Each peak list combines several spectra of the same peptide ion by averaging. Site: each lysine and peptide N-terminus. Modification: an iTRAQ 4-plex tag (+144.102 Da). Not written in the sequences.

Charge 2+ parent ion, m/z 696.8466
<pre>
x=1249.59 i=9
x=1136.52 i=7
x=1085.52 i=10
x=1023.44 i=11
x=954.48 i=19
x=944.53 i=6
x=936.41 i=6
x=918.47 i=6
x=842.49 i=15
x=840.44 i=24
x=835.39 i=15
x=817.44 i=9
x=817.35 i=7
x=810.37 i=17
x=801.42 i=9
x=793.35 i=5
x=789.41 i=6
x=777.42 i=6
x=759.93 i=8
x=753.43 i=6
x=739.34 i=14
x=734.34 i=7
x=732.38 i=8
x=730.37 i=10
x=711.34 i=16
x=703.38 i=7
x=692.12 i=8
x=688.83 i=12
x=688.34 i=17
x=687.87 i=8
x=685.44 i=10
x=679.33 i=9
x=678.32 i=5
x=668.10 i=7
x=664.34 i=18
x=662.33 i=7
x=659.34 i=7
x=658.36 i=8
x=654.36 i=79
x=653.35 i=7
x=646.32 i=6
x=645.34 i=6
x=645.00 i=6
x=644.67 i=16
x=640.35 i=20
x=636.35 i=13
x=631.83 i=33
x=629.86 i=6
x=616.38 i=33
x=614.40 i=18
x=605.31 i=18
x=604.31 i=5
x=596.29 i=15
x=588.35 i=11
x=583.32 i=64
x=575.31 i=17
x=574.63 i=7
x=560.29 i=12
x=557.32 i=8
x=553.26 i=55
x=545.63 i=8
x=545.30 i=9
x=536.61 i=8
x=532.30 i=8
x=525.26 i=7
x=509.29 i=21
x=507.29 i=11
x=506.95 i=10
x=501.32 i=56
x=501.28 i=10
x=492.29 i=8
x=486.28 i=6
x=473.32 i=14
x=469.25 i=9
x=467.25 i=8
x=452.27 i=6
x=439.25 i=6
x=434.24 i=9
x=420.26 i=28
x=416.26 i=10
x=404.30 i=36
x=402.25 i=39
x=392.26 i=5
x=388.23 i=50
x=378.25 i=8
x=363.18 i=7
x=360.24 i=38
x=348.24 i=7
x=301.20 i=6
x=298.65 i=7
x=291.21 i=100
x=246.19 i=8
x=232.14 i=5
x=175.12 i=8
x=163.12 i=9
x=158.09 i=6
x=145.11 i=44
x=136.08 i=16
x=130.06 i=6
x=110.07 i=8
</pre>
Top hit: YMNWAYEK
Reliability: 99%
Mods: only the fixed ones
Chemical formula: C60[13C]6H93N13[15N]2O16S
Theoretical neutral mass: 1391.6787 Da
Order not shown by the fragments: none
Peak annotations: {"y1": 291.21, "y2": 420.26, "y3": 583.32, "y4": 654.36, "y5": 840.44, "y6": 954.48, "y7": 1085.52, "b3": 553.26, "b4": 739.34, "b5": 810.37, "y2-H2O": 402.25, "y4-H2O": 636.35, "b5-NH3": 793.35, "a3": 525.26, "a4": 711.34, "precursor-NH3 2+": 688.34, "imm Y": 136.08, "tag ion": 145.11}

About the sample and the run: Sampled organism(s): Plasmodium falciparum. Method used for fragmentation: HCD.